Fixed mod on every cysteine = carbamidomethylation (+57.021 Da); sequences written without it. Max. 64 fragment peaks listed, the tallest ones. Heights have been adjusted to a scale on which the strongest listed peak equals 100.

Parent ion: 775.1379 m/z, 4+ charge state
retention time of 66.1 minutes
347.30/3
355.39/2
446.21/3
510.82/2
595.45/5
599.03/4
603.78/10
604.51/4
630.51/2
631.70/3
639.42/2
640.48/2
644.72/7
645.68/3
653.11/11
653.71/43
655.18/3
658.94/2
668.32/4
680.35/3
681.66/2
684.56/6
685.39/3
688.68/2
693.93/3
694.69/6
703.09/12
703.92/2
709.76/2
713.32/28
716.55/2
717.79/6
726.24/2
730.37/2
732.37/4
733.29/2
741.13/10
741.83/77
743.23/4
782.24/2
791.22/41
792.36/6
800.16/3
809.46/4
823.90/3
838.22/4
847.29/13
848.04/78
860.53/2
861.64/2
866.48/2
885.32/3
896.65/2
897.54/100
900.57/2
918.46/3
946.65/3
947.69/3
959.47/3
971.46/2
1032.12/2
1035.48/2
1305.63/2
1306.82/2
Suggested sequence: DACVKTCEAGNVVIVGGGDTATVAKKYGKE (probable, 90%)
Modifications: only the fixed ones
Chemical formula: C130H217N37O46S2
Share of listed intensity explained: 41%
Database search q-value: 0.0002
Protein: Phosphoglycerate kinase (pgk1, O60101)
Position in protein: 354-383
Organism: Schizosaccharomyces pombe
Order taken from the database: D1-C3, K5-N11, G18-E30
Assigned peaks: b3 347.30, b4 446.21, b11++ 603.78, b12++ 653.71, y13++ 684.56, b13++ 703.09, y14++ 713.32, y15++ 741.83, y16++ 791.22, y17++ 847.29, y19++ 946.65

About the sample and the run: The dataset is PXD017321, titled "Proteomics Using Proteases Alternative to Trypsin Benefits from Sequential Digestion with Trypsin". The sample was obtained from Schizosaccharomyces pombe OY26. The sample: strain: oy26; material: whole cell lysate; extract: in-gel digest with AspN. The peptides come from proteins digested with Asp-N. Instrument = LTQ Orbitrap Elite; fragmentation = CID. Fragment masses are of low resolution, good to about 0.5 m/z.